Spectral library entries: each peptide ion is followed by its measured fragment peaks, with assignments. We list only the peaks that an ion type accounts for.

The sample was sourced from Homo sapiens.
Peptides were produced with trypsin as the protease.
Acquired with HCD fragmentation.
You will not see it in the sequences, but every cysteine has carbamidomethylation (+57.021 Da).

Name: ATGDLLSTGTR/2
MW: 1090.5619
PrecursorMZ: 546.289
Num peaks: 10
145.0970 46 a2
155.0816 48 b2-H2O
173.0919 38 b2
175.1188 63 y1
212.1041 16 b3-H2O
274.1022 35 int TGD
521.2678 95 y5
634.3504 100 y6
747.4405 47 y7
919.4821 69 y9
Confidence: confident, 99%

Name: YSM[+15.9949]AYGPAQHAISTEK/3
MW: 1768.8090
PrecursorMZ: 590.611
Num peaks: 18
110.0717 22 imm(H)
129.1021 29 y1-H2O
130.0864 12 y1-NH3
136.0757 100 imm(Y)
147.1136 16 y1
223.1084 17 a2
235.0764 11 int SM[+15.9949]
258.1467 9 y2-H2O
306.1101 7 int SM[+15.9949]A
380.1317 8 b3-H2O
464.2335 10 y4
541.2857 16 y10^2
569.7969 20 y11^2
577.3229 11 y5
648.3559 17 y6
651.3299 10 y12^2
785.4110 19 y7
1138.5964 8 y11
Confidence: confident, 99%

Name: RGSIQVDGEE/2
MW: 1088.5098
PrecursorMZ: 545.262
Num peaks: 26
130.0497 42 y1-H2O
148.0603 100 y1
159.0764 15 int GE-CO
173.0549 15 int DG
187.0713 31 int GE
215.1036 9 int VD
259.0922 41 y2-H2O
271.6563 9 b5^2
284.0875 7 int DGE-H2O
302.0972 17 int DGE
316.1151 7 y3-H2O
386.2483 13 a4
414.2453 33 b4
514.3107 18 a5
525.2795 7 b5-NH3
542.3038 87 b5
613.3782 67 a6
624.3432 9 b6-NH3
641.3745 32 b6
739.3724 12 b7-NH3
756.3990 87 b7
785.4289 7 a8
813.4200 67 b8
914.4682 48 a9
924.4596 7 b9-H2O
942.4598 36 b9
Confidence: confident, 99%